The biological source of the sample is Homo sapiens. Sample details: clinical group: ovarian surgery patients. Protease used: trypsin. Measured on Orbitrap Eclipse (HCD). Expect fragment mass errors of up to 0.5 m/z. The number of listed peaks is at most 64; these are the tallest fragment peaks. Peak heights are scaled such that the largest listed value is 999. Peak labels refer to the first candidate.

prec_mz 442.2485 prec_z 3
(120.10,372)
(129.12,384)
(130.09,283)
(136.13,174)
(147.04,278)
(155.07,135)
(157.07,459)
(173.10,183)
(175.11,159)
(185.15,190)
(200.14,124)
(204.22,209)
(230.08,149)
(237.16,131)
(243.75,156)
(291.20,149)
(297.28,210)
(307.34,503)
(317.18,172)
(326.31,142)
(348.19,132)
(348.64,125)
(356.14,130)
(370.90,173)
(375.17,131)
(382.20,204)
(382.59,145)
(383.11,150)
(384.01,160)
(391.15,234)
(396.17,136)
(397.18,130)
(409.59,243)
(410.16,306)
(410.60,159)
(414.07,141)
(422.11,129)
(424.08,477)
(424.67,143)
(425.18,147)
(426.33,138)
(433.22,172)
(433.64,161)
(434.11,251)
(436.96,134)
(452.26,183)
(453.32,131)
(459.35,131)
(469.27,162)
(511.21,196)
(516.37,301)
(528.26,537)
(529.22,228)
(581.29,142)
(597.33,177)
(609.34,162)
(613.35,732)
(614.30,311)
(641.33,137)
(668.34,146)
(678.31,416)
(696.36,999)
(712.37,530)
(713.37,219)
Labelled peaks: y1+ +K = 147.04; y2+ +G = 204.22; y3+ +L = 317.18; y5+ +AA = 459.35; y6+ +G = 516.37; y7+ +P = 613.35; y7++ = 307.34; b2+ +AI = 185.15; b5+ +RQQ = 597.33; b6+ +D = 712.37; b8++ +PG = 433.64; y1-H2O+ = 129.12; b4-NH3+ = 452.26; a2+ = 157.07; b4+ or b9++ = 469.27; y7+ iso1 = 614.30; b6+ iso1 = 713.37
Peptide: AIRQQDPGAALGK (0.99)
PTMs: none | Chemical formula: C56H97N19O18 | Share of listed intensity explained: 34% | Protein match: Acyl-CoA synthetase short-chain family member 3, mitochondrial (ACSS3, Q9H6R3) | Location: 399-411 | Organism: Homo sapiens